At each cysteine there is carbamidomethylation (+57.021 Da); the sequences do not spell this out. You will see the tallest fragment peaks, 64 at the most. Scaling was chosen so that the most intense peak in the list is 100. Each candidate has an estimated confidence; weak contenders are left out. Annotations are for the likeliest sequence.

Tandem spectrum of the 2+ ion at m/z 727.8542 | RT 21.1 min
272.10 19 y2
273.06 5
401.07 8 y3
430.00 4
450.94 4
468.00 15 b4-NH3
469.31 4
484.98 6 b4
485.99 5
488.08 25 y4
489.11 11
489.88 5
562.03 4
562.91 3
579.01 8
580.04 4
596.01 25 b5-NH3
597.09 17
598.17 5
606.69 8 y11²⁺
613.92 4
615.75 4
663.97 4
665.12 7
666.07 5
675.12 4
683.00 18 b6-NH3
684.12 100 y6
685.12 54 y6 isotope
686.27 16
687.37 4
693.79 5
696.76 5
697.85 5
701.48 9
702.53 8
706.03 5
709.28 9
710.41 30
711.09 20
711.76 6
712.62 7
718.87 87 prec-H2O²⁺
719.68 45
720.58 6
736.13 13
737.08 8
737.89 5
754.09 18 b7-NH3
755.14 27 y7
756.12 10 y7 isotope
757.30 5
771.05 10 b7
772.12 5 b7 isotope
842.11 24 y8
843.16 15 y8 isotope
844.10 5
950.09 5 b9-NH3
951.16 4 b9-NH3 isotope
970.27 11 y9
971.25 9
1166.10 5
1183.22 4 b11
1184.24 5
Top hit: QNNQQSAPVSEPR
Certainty: near certain, 99%
Theoretical neutral mass: 1453.6910 Da
Error: +2.0 ppm
Matched intensity: 59%
Bond coverage: 8 of 12
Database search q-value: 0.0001
Stretches of unproven order: Q1-N2, N3-Q4, P8-V9, P12-R13

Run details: The proteins underwent trypsin digestion. Fragmentation technique: CID. Fragment m/z values are accurate only to about 0.5.